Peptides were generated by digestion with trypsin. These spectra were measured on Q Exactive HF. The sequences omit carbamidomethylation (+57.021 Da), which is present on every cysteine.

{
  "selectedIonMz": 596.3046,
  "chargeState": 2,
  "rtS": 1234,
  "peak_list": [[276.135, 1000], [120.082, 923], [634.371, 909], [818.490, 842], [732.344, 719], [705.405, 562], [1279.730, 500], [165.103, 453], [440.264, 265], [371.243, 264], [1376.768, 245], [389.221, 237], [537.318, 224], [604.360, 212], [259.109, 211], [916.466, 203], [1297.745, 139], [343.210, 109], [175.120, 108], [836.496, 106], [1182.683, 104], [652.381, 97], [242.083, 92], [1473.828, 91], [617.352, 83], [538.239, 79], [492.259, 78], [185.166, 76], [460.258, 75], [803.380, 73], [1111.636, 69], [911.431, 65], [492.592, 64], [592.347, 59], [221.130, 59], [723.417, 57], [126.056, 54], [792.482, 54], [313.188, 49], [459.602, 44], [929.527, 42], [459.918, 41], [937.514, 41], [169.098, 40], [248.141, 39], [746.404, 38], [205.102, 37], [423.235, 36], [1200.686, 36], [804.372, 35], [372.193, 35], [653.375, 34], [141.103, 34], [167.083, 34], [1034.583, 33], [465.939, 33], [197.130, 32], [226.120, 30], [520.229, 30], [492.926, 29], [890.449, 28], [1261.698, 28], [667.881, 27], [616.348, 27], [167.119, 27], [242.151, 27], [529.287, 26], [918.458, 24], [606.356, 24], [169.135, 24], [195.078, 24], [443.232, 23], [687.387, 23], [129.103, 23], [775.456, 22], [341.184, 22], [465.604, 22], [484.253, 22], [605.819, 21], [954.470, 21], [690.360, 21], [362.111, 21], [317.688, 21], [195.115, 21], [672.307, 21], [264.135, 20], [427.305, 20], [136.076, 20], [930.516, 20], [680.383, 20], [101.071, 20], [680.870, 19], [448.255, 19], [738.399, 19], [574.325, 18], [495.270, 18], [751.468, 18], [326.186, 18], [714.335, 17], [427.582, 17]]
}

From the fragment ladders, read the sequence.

The neutral mass of the precursor (m/z 596.3046, 2+) is 1190.595 Da.

Reading the y ions from the C-terminus, with water plus a proton (19.018) as the start:
y1 175.120: +156.102 = R
y3 371.243: +196.123 = tentatively P + V, order unknown
y4 538.239: +166.996 = S(+79.97)
y6 732.344: +194.105 = tentatively P + P
y7 803.380: +71.036 = A
y8 916.466: +113.086 = L/I
Gap between the last y ion and the whole peptide (MH+): 275.14 = tentatively F + Q, or K + M(+15.99), order unknown

Start at 1.007 (a proton) and follow the b series from the N-terminus:
b2 276.135: +275.128 = tentatively F + Q, or K + M(+15.99), order unknown
b3 389.221: +113.086 = L/I
b4 460.258: +71.037 = A

Partial sequence: {275.128}LA{194.105}S[Phospho]{196.123}R. Read L as L or I.

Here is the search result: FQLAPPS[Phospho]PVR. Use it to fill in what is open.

Gap 275.128 -> FQ (275.127)
Gap 194.105 -> PP (194.106)
Gap 196.123 -> PV (196.121)
Whole peptide: calculated 1190.585 Da, measured 1190.595.

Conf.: 99%
Interpreted peaks:
- b2, 276.135
- imm F, 120.082
- y6-98, 634.371
- y8-98, 818.490
- y6, 732.344
- y7-98, 705.405
- y4-98, 440.264
- y3, 371.243
- b3, 389.221
- y5-98, 537.318
- b2-17, 259.109
- y8, 916.466
- y1, 175.120
- y4, 538.239
- b4, 460.258
- y7, 803.380
- int QLA, 313.188
- int AP, 169.098
- a2, 248.141
- b3-17, 372.193
- int AP-28, 141.103
- int PV, 197.130
- y4-18, 520.229
- int PP-28, 167.119
- int QL, 242.151
- int PV-28, 169.135
- b4-17, 443.232
- int PPS[Phospho], 362.111
- y6-98^2, 317.688
- int PP, 195.115
- imm Q, 101.071
- y6-18, 714.335